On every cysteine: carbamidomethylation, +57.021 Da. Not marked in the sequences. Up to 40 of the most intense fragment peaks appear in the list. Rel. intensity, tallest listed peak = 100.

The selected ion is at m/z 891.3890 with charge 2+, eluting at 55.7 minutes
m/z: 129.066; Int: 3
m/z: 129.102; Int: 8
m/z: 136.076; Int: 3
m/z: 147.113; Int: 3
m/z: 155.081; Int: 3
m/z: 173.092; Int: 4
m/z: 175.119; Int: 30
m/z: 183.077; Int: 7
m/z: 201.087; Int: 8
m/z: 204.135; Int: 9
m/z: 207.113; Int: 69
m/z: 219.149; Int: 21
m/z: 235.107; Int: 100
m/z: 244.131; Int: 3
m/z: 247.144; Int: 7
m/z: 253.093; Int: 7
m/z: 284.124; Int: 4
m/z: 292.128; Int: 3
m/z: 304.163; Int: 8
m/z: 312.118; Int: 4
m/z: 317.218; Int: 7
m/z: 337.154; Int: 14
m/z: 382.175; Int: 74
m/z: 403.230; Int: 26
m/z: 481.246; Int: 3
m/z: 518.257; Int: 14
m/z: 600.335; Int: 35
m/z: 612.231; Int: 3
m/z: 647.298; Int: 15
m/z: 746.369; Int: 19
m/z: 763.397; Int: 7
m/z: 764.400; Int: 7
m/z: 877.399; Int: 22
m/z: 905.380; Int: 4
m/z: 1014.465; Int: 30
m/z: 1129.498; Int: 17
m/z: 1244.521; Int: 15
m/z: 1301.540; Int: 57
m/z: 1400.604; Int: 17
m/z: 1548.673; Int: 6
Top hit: SFFVGN(deam)DHMVEDVER
Assignment confidence: 99%
Close rivals: none
Modifications: deamidation on N6
Molecular formula: C77H112N20O27S
Monoisotopic mass: 1780.7726 Da
Precursor error: -5.2 ppm
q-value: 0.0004
Source protein: Fructose-1,6-bisphosphatase class 1 (fbp, Q8XCF0)
Observed mass: 1780.763 Da
Stretches of unproven order: S1-F2
Interpreted peaks: {"235.11": "b2", "382.18": "b3", "207.11": "a2", "1301.54": "y11", "1014.47": "y8", "175.12": "y1", "403.23": "y3", "877.40": "y7", "219.15": "internal FV-CO", "746.37": "y6", "1400.60": "y12", "1129.50": "y9", "1244.52": "y10", "647.30": "y5", "518.26": "y4", "304.16": "y2", "247.14": "internal FV", "253.09": "internal DH", "905.38": "b8", "481.25": "b4"}

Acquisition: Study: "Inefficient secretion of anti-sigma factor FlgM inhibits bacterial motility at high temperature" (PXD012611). The sample originates from Escherichia coli. Recorded for this sample: run type: fraction series; material: cells; pool: peptides of all growth temperatures (37°C and 42°C); extract: high pH reversed-phase peptide fraction. Enzymatic digestion was performed using trypsin. Measurements were performed with Q Exactive as the instrument.